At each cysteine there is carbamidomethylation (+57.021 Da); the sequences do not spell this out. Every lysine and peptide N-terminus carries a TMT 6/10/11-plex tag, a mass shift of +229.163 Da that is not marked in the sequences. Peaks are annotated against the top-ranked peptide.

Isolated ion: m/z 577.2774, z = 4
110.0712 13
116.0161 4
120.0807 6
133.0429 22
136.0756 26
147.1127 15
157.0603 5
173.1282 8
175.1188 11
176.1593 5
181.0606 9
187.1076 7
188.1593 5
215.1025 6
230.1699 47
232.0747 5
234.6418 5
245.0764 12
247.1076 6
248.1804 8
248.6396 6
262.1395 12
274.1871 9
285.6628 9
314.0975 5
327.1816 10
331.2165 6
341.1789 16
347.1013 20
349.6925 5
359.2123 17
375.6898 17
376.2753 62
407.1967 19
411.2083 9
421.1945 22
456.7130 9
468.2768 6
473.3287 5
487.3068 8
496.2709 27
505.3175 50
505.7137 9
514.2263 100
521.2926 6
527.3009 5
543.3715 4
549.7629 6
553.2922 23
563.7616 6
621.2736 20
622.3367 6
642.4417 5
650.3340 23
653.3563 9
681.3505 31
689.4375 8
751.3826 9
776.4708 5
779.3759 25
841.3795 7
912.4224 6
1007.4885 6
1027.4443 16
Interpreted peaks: 376.2753 [y1], 505.3175 [y2], 689.4375 [y4], 776.4708 [y5], 359.2123 [b1], 496.2709 [b2], 248.6396 [b2 2+], 553.2922 [b3], 681.3505 [b4], 341.1789 [b4 2+], 841.3795 [b5], 421.1945 [b5 2+], 912.4224 [b6], 456.7130 [b6 2+], 1027.4443 [b7], 514.2263 [b7 2+], 563.7616 [b8 2+], 621.2736 [b9 2+], 487.3068 [y2-H2O], 505.7137 [b7-NH3 2+], 331.2165 [a1], 468.2768 [a2], 653.3563 [a4], 187.1076 [internal DV-CO], 215.1025 [internal DV], 232.0747 [internal CA], 245.0764 [internal DE], 347.1013 [internal CAD], 110.0712 [Imm-H], 133.0429 [Imm-C(cam)], 230.1699 [tag ion]
Plausible peptides:
1. EHGQCADVDECSLAEK, probability 0.99
Calculated mass: 2305.0720 Da
Mass error: +3.7 ppm
Cleavages seen: 13 of 15
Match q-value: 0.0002
Protein match: Protein disulfide isomerase CRELD2 (CRELD2, Q6UXH1)
Position in protein: 284-299
Taxon: Homo sapiens
Observed mass: 2305.080 Da

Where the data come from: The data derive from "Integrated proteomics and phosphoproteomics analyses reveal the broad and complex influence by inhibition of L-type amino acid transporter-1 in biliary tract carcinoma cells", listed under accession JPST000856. This sample is of Homo sapiens origin. Experimental condition: strain: KKU-100; material: biliary tract cancer cells; extract: whole proteome. The peptides result from digestion with trypsin. Data acquired on Q Exactive.